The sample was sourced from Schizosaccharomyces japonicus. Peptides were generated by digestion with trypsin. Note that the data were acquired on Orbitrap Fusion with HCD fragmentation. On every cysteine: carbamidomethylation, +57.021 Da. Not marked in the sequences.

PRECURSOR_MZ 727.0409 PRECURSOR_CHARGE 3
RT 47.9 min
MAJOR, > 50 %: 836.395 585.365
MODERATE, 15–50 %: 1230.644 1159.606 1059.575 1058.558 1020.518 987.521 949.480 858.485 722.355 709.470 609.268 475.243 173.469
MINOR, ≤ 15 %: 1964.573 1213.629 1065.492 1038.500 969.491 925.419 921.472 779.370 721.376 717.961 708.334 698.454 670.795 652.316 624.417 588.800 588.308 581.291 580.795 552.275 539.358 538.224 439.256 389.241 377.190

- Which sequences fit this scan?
  HEAAEALGGIATAECIPVLEK (99%)

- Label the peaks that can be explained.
  y3: 389.24
internal-PVLE: 439.26
b10++: 475.24
b5: 538.22
b12-H2O++: 552.28
y5: 585.37
b6: 609.27
b14-H2O++: 652.32
y6: 698.45
precursor-NH3+++: 721.38
b7: 722.36
b8: 779.37
b9: 836.40
y7: 858.49
b10: 949.48
y8: 987.52
b11: 1020.52
y9: 1058.56
y10: 1159.61
y11-NH3: 1213.63
y11: 1230.64